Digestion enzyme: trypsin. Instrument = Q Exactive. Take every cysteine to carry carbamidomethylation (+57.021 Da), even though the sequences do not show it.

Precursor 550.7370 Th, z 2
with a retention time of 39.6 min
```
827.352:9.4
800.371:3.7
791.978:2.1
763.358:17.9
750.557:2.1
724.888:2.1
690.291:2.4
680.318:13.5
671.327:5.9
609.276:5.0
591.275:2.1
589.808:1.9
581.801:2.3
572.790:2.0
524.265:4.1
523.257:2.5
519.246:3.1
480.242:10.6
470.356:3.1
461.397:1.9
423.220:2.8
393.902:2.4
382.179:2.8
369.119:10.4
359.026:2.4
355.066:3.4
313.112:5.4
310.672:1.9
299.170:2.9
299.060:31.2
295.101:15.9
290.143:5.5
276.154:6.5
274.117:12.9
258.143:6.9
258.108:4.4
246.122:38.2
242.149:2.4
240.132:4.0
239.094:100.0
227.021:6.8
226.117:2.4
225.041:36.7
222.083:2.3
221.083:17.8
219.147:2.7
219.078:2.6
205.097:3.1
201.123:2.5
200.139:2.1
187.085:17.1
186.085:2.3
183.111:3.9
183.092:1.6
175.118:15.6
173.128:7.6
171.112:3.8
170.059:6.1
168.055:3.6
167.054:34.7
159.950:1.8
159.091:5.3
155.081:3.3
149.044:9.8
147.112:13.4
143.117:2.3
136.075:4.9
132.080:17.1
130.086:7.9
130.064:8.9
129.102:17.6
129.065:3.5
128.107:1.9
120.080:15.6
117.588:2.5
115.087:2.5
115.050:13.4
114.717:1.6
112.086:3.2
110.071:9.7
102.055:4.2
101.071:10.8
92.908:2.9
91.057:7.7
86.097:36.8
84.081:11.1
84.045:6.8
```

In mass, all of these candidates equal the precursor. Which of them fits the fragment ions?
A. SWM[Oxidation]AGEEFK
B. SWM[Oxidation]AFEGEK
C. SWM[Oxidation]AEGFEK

C
The counts of b and y ions that match are 6 for A, 6 for B and 8 for C.

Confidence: 99%
Fragment annotation:
imm(E-18)	84.045
imm(K-17)	84.081
imm(E)	102.055
imm(F)	120.080
y1-18	129.102
y1-17	130.086
y1	147.112
imm(W)	159.091
a2	246.122
y2-18	258.143
b2	274.117
y2	276.154
y3	423.220
y4	480.242
y5-18	591.275
y5	609.276
y6	680.318
y7-64	763.358
y7	827.352